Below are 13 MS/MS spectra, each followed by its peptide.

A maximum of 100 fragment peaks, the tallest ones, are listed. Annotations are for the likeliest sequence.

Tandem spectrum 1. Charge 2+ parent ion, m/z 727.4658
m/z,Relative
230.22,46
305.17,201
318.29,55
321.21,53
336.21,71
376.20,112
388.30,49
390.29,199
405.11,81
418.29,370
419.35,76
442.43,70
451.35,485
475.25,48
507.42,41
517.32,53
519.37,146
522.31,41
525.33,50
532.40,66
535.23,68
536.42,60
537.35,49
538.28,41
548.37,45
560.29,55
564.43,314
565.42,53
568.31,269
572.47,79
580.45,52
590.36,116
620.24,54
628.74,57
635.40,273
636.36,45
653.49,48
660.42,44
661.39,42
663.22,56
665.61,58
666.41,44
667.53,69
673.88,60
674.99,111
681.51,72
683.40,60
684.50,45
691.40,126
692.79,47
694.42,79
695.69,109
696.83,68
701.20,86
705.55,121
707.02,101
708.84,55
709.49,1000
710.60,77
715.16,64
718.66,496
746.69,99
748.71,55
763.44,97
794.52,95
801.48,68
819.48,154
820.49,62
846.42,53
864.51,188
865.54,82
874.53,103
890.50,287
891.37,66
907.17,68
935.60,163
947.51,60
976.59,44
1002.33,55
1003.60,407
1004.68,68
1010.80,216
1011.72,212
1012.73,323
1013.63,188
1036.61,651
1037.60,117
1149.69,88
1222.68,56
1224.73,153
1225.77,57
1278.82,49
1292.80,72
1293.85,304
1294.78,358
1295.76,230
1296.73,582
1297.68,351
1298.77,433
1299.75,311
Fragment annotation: 451.35 (y1), 564.43 (y2), 635.40 (y3), 763.44 (y4), 864.51 (y5), 935.60 (y6), 1036.61 (y7), 418.29 (b1), 519.37 (b2), 590.36 (b3), 691.40 (b4), 819.48 (b5), 890.50 (b6), 1003.60 (b7), 572.47 (b3-H2O), 801.48 (b5-H2O), 390.29 (a1), 718.66 (parent-H2O++), 419.35 (b1 M+1), 565.42 (y2 M+1), 636.36 (y3 M+1), 820.49 (b5 M+1), 865.54 (y5 M+1), 891.37 (b6 M+1), 1004.68 (b7 M+1), 1037.60 (y7 M+1)
Top candidate: (+304.21)-ITATQALK(+304.21)
Match probability: 0.99
Other candidates: none close
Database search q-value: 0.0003; Protein match: Cyclin-dependent kinase 7 (CDK7, P50613); Position in protein: 284-291

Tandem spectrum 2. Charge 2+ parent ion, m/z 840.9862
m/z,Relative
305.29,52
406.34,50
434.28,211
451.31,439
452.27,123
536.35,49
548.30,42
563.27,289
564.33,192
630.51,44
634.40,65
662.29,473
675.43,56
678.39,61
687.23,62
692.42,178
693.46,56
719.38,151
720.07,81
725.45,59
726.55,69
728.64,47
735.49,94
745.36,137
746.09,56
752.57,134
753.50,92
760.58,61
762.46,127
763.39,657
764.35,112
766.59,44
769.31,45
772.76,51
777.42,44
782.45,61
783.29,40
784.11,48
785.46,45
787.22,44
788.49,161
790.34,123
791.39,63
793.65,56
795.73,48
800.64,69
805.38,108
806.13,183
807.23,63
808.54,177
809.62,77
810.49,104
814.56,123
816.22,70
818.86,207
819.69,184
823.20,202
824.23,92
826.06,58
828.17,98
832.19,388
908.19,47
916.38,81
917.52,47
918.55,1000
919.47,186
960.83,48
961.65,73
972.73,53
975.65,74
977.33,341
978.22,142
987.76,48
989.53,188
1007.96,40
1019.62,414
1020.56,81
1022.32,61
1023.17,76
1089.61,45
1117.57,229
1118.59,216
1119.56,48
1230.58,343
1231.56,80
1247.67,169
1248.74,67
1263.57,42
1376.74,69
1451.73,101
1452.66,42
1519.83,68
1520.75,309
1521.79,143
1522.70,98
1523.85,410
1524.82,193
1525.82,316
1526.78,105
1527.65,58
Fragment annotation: 451.31 (y1), 564.33 (y2), 692.42 (y3), 918.55 (y5), 1019.62 (y6), 1247.67 (y8), 434.28 (b1), 563.27 (b2), 662.29 (b3), 763.39 (b4), 989.53 (b6), 1117.57 (b7), 1230.58 (b8), 675.43 (y3-NH3), 745.36 (b4-H2O), 406.34 (a1), 634.40 (a3), 832.19 (parent-H2O++), 452.27 (y1 M+1), 693.46 (y3 M+1), 764.35 (b4 M+1), 919.47 (y5 M+1), 1020.56 (y6 M+1), 1231.56 (b8 M+1), 1248.74 (y8 M+1)
Top candidate: (+304.21)-EEVTPEQLK(+304.21)
Match probability: 0.99
Other candidates: none close
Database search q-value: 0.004; Protein match: Probable U3 small nucleolar RNA-associated protein 11 (UTP11, Q9Y3A2); Position in protein: 87-95

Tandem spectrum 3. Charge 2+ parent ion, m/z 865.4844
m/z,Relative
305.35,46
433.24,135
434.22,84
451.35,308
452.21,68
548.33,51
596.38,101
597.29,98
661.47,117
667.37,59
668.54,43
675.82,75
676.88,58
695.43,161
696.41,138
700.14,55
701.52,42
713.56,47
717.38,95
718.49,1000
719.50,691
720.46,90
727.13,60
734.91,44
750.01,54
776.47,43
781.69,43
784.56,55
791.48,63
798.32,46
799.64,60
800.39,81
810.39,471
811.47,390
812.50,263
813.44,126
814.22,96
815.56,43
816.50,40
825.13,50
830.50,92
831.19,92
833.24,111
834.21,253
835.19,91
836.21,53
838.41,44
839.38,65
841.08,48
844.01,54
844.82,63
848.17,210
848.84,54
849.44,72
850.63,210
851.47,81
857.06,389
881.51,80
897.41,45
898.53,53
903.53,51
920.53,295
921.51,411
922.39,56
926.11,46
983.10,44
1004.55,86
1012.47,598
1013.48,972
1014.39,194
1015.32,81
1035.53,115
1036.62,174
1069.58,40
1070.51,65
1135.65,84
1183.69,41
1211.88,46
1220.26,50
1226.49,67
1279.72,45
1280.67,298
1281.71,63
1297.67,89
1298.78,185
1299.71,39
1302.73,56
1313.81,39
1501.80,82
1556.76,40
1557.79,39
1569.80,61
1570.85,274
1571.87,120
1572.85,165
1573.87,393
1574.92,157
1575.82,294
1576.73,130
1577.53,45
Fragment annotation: 451.35 (y1), 661.47 (y3), 718.49 (y4), 920.53 (y6), 1035.53 (y7), 1297.67 (y9), 433.24 (b1), 596.38 (b2), 695.43 (b3), 810.39 (b4), 897.41 (b5), 1012.47 (b6), 1069.58 (b7), 701.52 (y4-NH3), 815.56 (y5-H2O), 903.53 (y6-NH3), 1280.67 (y9-NH3), 667.37 (a3), 452.21 (y1 M+1), 1281.71 (y9-NH3 M+1)
Top candidate: (+304.21)-QYVDSDGPLK(+304.21)
Match probability: 0.99
Other candidates: none close
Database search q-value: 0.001; Protein match: TAF5-like RNA polymerase II p300/CBP-associated factor-associated factor 65 kDa subunit 5L (TAF5L, O75529); Position in protein: 21-30

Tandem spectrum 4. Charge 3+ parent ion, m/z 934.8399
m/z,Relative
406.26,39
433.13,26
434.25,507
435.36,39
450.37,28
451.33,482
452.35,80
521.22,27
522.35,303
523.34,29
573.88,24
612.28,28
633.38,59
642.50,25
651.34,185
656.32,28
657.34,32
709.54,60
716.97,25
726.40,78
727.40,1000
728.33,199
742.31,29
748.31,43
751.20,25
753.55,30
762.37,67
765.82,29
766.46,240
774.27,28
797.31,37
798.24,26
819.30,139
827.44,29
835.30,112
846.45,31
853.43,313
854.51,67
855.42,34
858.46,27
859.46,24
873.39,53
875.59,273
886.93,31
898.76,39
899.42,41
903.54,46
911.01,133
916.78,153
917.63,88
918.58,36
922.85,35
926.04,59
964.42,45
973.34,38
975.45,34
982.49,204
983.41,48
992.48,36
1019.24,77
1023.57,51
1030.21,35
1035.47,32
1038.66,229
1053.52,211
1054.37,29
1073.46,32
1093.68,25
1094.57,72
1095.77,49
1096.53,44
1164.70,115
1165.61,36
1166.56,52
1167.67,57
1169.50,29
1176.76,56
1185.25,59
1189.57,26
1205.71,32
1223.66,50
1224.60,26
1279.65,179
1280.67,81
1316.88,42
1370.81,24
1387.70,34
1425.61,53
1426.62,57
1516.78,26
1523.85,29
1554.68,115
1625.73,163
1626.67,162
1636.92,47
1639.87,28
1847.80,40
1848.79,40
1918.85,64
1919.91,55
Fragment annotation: 451.33 (y1), 522.35 (y2), 651.34 (y3), 766.46 (y4), 853.43 (y5), 982.49 (y6), 1053.52 (y7), 1166.56 (y8), 1038.66 (y17++), 1185.25 (y20++), 434.25 (b1), 727.40 (b4), 992.48 (b7), 1093.68 (b8), 1164.70 (b9), 1636.92 (b13), 819.30 (b13++), 875.59 (b14++), 911.01 (b15++), 633.38 (y3-H2O), 1035.47 (y7-H2O), 903.54 (b6-H2O), 406.26 (a1), 1279.65 (y9 or b10), 435.36 (b1 M+1), 452.35 (y1 M+1), 523.34 (y2 M+1), 728.33 (b4 M+1), 854.51 (y5 M+1), 983.41 (y6 M+1), 1054.37 (y7 M+1), 1165.61 (b9 M+1)
Top candidate: (+304.21)-EPPVPPATADPFLLAESDEAK(+304.21)
Match probability: 0.99
Other candidates: none close
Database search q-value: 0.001; Protein match: Leucine zipper putative tumor suppressor 2 (LZTS2, Q9BRK4); Position in protein: 539-559

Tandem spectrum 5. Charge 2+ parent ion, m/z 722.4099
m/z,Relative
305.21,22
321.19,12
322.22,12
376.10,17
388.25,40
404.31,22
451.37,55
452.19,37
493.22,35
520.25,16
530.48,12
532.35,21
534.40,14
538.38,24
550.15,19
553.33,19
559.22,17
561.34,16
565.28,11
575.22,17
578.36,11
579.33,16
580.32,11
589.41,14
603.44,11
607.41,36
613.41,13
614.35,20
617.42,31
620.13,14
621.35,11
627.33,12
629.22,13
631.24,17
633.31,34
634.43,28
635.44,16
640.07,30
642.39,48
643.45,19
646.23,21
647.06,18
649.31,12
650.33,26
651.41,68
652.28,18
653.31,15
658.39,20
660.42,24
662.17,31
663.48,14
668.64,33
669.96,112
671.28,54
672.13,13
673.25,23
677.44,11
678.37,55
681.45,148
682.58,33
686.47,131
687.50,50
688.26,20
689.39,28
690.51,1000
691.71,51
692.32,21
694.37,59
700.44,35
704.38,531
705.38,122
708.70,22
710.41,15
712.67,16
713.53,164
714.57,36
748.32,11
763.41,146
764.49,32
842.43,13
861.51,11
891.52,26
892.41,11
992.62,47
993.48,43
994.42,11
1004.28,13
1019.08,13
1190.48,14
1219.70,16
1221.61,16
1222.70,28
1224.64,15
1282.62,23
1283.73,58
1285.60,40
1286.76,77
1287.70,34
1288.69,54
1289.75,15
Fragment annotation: 451.37 (y1), 538.38 (y2), 763.41 (y4), 891.52 (y5), 992.62 (y6), 681.45 (b3), 713.53 (parent-H2O++), 682.58 (b3 M+1), 764.49 (y4 M+1), 892.41 (y5 M+1)
Top candidate: (+304.21)-M(+15.99)TQPQSK(+304.21)
Match probability: 0.90
Other candidates: none close
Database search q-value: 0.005; Protein match: NF-kappa-B inhibitor-interacting Ras-like protein 2 (NKIRAS2, Q9NYR9); Position in protein: 168-174

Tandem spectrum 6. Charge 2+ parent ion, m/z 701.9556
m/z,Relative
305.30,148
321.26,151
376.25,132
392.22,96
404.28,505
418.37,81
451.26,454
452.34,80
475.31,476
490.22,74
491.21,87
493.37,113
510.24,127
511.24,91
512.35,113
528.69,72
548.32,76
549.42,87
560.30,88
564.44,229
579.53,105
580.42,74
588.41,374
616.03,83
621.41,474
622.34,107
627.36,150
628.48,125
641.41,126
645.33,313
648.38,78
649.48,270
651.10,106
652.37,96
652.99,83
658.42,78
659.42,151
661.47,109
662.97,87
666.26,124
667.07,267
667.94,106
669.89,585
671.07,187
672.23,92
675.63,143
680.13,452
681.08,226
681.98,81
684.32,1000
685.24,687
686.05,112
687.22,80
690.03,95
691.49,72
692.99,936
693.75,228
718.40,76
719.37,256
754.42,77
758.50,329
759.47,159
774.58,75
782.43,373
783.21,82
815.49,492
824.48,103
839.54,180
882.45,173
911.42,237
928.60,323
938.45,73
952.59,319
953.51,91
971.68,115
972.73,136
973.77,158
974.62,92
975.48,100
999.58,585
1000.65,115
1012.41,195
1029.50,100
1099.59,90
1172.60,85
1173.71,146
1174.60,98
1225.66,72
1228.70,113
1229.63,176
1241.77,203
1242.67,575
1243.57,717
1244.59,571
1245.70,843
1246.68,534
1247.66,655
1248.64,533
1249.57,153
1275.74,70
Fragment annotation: 451.26 (y1), 564.44 (y2), 621.41 (y3), 758.50 (y4), 815.49 (y5), 928.60 (y6), 999.58 (y7), 404.28 (b1), 475.31 (b2), 588.41 (b3), 645.33 (b4), 782.43 (b5), 839.54 (b6), 952.59 (b7), 627.36 (b4-H2O), 376.25 (a1), 560.30 (a3), 754.42 (a5), 692.99 (parent-H2O++), 452.34 (y1 M+1), 622.34 (y3 M+1), 759.47 (y4 M+1), 953.51 (b7 M+1), 1000.65 (y7 M+1)
Top candidate: (+304.21)-VALGHGLK(+304.21)
Match probability: 0.99
Other candidates: none close
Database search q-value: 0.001; Protein match: FACT complex subunit SSRP1 (SSRP1, Q08945); Position in protein: 56-63

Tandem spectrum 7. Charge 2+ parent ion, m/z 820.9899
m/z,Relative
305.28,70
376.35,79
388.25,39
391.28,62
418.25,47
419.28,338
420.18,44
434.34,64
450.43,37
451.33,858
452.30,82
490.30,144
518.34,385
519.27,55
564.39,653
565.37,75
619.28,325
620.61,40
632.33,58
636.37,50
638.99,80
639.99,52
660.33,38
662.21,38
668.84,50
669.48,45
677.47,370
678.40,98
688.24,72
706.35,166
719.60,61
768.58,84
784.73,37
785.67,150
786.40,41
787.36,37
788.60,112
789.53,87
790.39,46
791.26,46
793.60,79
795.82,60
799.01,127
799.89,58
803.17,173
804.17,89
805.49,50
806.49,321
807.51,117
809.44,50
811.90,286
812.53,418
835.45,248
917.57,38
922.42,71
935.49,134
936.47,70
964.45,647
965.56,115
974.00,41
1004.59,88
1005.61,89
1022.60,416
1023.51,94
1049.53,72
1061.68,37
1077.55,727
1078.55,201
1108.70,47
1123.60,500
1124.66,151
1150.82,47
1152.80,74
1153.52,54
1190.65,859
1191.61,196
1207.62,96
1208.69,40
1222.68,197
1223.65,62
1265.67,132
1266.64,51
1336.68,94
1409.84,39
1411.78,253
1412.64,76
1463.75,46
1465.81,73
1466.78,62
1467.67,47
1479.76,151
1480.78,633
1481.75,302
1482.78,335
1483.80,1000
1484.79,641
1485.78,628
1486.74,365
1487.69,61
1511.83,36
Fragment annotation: 451.33 (y1), 564.39 (y2), 677.47 (y3), 806.49 (y4), 935.49 (y5), 1022.60 (y6), 1123.60 (y7), 1222.68 (y8), 419.28 (b1), 518.34 (b2), 619.28 (b3), 706.35 (b4), 835.45 (b5), 964.45 (b6), 1077.55 (b7), 1190.65 (b8), 434.34 (y1-NH3), 917.57 (y5-H2O), 1004.59 (y6-H2O), 1005.61 (y6-NH3), 391.28 (a1), 490.30 (a2), 1049.53 (a7), 811.90 (parent-H2O++), 420.18 (b1 M+1), 452.30 (y1 M+1), 519.27 (b2 M+1), 565.37 (y2 M+1), 678.40 (y3 M+1), 807.51 (y4 M+1), 965.56 (b6 M+1), 1023.51 (y6 M+1), 1078.55 (b7 M+1), 1124.66 (y7 M+1), 1191.61 (b8 M+1), 1223.65 (y8 M+1)
Top candidate: (+304.21)-NVTSEEILK(+304.21)
Match probability: 0.99
Other candidates: none close
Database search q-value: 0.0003; Protein match: DNA-directed RNA polymerase I subunit RPA49 (POLR1E, Q9GZS1); Position in protein: 237-245

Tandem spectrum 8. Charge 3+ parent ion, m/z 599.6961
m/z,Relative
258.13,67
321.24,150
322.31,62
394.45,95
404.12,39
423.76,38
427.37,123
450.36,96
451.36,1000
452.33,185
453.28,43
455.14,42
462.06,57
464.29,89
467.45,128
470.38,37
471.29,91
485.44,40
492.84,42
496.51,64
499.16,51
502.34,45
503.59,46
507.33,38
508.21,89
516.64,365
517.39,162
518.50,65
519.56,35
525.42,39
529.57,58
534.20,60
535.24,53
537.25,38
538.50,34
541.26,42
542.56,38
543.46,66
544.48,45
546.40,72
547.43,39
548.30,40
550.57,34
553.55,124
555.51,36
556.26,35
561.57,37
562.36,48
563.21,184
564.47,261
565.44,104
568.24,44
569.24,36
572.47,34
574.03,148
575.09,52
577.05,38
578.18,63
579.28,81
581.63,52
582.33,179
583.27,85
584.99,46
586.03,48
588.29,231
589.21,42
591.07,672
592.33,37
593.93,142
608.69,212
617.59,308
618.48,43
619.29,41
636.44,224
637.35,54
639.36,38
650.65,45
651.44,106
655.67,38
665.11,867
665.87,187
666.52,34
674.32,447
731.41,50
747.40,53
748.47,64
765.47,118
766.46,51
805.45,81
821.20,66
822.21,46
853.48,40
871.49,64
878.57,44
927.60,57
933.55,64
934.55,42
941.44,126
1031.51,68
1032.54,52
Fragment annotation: 451.36 (y1), 564.47 (y2), 651.44 (y3), 765.47 (y4), 805.45 (b6), 933.55 (b7), 467.45 (b7++), 516.64 (b8++), 574.03 (b9++), 617.59 (b10++), 674.32 (b11++), 394.45 (b6-H2O++), 665.11 (b11-H2O++), 593.93 (parent-H2O+++), 452.33 (y1 M+1), 565.44 (y2 M+1), 766.46 (y4 M+1), 934.55 (b7 M+1)
Top candidate: (+304.21)-GGSISVQVNSIK(+304.21)
Match probability: 0.99
Other candidates: none close
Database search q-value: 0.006; Protein match: Nucleolar and coiled-body phosphoprotein 1 (NOLC1, Q14978); Position in protein: 684-695

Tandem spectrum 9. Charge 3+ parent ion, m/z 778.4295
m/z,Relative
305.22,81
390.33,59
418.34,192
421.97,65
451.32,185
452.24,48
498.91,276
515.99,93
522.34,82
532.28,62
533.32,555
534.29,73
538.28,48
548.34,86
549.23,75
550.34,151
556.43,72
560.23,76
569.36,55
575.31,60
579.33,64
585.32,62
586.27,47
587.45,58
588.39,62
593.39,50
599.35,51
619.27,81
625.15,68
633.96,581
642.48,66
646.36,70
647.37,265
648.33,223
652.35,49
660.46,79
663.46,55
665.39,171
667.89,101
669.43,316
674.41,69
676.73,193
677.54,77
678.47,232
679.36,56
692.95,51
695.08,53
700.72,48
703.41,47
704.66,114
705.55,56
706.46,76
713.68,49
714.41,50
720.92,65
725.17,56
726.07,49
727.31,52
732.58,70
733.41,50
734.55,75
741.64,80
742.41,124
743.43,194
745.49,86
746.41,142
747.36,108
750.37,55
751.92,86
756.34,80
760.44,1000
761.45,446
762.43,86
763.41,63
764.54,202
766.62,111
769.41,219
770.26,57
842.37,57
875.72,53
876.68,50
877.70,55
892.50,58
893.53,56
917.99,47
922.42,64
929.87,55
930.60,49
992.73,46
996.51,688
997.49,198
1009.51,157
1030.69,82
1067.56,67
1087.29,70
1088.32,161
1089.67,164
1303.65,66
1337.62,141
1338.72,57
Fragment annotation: 451.32 (y1), 579.33 (y2), 764.54 (y4), 1030.69 (y6), 515.99 (y6++), 892.50 (y13++), 550.34 (b3), 647.37 (b4), 930.60 (b7), 1303.65 (b10), 720.92 (b11++), 746.41 (y4-H2O), 532.28 (b3-H2O), 522.34 (a3 or b8++), 452.24 (y1 M+1)
Top candidate: (+304.21)-TGSPGPELLFHEGQQK(+304.21)
Match probability: 0.90
Other candidates: none close
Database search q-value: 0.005; Protein match: Zinc finger MYM-type protein 3 (ZMYM3, Q14202); Position in protein: 462-477

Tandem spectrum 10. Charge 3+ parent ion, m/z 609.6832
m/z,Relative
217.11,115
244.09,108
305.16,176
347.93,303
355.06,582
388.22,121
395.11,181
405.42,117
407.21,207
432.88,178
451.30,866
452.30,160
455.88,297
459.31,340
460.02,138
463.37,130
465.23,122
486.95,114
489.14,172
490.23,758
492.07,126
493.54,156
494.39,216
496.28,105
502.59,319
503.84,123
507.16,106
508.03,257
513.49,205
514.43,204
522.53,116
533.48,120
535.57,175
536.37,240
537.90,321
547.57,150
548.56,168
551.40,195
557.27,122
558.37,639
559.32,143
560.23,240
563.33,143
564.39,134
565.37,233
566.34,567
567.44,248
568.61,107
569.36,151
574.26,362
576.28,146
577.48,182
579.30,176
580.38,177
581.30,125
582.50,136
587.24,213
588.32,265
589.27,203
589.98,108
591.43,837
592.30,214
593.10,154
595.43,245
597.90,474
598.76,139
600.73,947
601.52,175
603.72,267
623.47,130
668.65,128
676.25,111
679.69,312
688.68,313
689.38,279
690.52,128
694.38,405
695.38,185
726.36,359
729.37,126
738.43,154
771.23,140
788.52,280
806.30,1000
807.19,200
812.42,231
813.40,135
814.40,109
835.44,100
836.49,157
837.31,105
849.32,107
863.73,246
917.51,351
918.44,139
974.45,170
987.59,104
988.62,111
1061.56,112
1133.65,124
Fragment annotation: 451.30 (y1), 566.34 (y2), 694.38 (y3), 347.93 (y3++), 455.88 (y5++), 726.36 (y10++), 576.28 (b3), 689.38 (b4), 788.52 (b5), 917.51 (b6), 459.31 (b6++), 502.59 (b7++), 1133.65 (b8), 688.68 (b10++), 558.37 (b3-H2O or b8-H2O++), 452.30 (y1 M+1), 690.52 (b4 M+1), 695.38 (y3 M+1), 918.44 (b6 M+1)
Top candidate: (+304.21)-ALSIVESEQDK(+304.21)
Match probability: 0.99
Other candidates: none close
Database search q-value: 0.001; Protein match: Superkiller complex protein 3 (SKIC3, Q6PGP7); Position in protein: 1077-1087

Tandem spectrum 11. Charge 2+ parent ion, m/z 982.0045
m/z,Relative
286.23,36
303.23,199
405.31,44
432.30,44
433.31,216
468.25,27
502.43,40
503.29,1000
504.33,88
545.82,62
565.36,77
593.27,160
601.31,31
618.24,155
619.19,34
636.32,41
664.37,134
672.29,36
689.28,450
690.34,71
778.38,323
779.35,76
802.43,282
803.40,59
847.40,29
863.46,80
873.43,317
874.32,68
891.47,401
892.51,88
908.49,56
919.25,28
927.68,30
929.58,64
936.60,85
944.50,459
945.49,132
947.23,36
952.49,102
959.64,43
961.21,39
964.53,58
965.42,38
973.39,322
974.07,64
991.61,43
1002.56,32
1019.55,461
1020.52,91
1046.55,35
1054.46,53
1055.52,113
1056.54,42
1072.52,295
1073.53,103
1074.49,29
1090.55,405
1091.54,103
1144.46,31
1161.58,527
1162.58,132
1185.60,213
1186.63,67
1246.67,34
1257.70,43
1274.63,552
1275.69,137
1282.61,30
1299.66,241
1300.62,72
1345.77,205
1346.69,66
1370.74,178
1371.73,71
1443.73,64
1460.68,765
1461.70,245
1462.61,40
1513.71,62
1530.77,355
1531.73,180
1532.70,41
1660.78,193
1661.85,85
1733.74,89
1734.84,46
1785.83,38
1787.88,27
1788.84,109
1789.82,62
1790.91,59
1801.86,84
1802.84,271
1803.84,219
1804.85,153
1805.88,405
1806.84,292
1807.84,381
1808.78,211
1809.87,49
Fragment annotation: 303.23 (y2), 432.30 (y3), 503.29 (y4), 618.24 (y5), 689.28 (y6), 802.43 (y7), 873.43 (y8), 944.50 (y9), 1072.52 (y10), 1185.60 (y11), 1299.66 (y12), 1370.74 (y13), 1530.77 (y14), 433.31 (b1), 593.27 (b2), 664.37 (b3), 778.38 (b4), 891.47 (b5), 1019.55 (b6), 1090.55 (b7), 1161.58 (b8), 1274.63 (b9), 1345.77 (b10), 1460.68 (b11), 1660.78 (b13), 1788.84 (b14), 286.23 (y2-NH3), 601.31 (y5-NH3), 672.29 (y6-NH3), 1054.46 (y10-H2O), 1055.52 (y10-NH3), 1282.61 (y12-NH3), 1002.56 (b6-NH3), 1257.70 (b9-NH3), 1443.73 (b11-NH3), 405.31 (a1), 565.36 (a2), 636.32 (a3), 863.46 (a5), 991.61 (a6), 1246.67 (a9), 973.39 (parent-H2O++), 504.33 (y4 M+1), 619.19 (y5 M+1), 690.34 (y6 M+1), 779.35 (b4 M+1), 803.40 (y7 M+1), 874.32 (y8 M+1), 892.51 (b5 M+1), 945.49 (y9 M+1), 1020.52 (b6 M+1), 1056.54 (y10-NH3 M+1), 1091.54 (b7 M+1), 1162.58 (b8 M+1), 1186.63 (y11 M+1), 1275.69 (b9 M+1), 1300.62 (y12 M+1), 1346.69 (b10 M+1), 1371.73 (y13 M+1), 1461.70 (b11 M+1), 1661.85 (b13 M+1), 1789.82 (b14 M+1)
Top candidate: (+304.21)-QC(+57.02)ANLQAAIADAEQR
Match probability: 0.99
Other candidates: none close
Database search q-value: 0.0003

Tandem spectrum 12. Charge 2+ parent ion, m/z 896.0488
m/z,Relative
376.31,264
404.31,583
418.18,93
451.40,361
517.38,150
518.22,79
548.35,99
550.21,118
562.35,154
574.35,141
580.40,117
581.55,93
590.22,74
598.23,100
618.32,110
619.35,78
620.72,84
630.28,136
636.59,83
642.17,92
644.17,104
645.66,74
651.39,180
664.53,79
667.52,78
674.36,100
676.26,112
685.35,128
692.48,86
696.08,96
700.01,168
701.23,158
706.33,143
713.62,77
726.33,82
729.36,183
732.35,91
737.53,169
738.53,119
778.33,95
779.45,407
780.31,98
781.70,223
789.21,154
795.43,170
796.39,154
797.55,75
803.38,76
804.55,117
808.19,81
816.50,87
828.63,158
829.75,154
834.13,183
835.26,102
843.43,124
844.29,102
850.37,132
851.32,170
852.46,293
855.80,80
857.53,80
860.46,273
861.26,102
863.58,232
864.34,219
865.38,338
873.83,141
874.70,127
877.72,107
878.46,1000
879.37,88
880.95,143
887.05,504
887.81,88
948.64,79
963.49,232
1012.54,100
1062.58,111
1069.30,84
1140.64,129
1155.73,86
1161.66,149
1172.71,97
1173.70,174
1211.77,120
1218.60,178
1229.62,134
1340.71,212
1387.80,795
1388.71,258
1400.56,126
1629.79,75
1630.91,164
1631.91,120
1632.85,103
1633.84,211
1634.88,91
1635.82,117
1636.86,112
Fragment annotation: 451.40 (y1), 580.40 (y2), 651.39 (y3), 779.45 (y5), 963.49 (y7), 1062.58 (y8), 1161.66 (y9), 1387.80 (y11), 404.31 (b1), 630.28 (b3), 729.36 (b4), 828.63 (b5), 1012.54 (b7), 1140.64 (b9), 1211.77 (b10), 1340.71 (b11), 562.35 (y2-H2O), 376.31 (a1), 887.05 (parent-H2O++), 780.31 (y5 M+1), 1388.71 (y11 M+1)
Top candidate: (+304.21)-VPEVVALGAAEK(+304.21)
Match probability: 0.99
Other candidates: none close
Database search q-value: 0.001; Protein match: TNFAIP3-interacting protein 1 (TNIP1, Q15025); Position in protein: 290-301

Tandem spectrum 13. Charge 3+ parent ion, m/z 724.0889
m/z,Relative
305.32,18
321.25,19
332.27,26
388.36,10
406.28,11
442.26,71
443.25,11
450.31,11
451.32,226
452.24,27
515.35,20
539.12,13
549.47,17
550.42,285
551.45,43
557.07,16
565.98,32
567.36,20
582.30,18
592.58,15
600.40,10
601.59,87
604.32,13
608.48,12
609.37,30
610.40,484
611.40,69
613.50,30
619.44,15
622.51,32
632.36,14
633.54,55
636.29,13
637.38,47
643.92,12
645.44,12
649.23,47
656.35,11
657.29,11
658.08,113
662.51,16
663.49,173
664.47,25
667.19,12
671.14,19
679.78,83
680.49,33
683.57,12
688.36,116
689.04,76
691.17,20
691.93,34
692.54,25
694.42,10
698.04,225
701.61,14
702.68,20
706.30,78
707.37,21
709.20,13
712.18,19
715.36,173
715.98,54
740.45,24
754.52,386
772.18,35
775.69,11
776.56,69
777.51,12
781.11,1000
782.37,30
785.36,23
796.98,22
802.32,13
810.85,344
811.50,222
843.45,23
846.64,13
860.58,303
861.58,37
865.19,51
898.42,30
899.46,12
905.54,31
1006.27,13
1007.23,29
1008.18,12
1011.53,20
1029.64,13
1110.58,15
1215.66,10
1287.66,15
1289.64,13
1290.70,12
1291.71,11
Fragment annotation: 451.32 (y1), 550.42 (y2), 663.49 (y3), 332.27 (y3++), 776.56 (y4), 905.54 (y5), 781.11 (y11++), 865.19 (y13++), 442.26 (b1), 610.40 (b3), 633.54 (b9++), 698.04 (b10++), 754.52 (b11++), 810.85 (b12++), 860.58 (b13++), 443.25 (b1 M+1), 452.24 (y1 M+1), 551.45 (y2 M+1), 611.40 (b3 M+1), 664.47 (y3 M+1), 777.51 (y4 M+1)
Top candidate: (+304.21)-HPAPPPSNYEILVK(+304.21)
Match probability: 0.99
Other candidates: none close
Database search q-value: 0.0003; Protein match: Exosome complex exonuclease RRP44 (DIS3, Q9Y2L1); Position in protein: 691-704

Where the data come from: Sample: Homo sapiens. Recorded for this sample: strain: HEK293; material: streptavidin pulldown of cell lysate; extract: biotinylated proteins (BASU proximity labelling, streptavidin enrichment); mixed conditions: ZIKV sfRNA-BoxB or control RNA motif, Zika virus or mock infection. Protein digestion was performed with trypsin. Spectra were acquired by CID fragmentation; the instrument was Q Exactive HF. Fragment masses are of low resolution, good to about 0.5 m/z.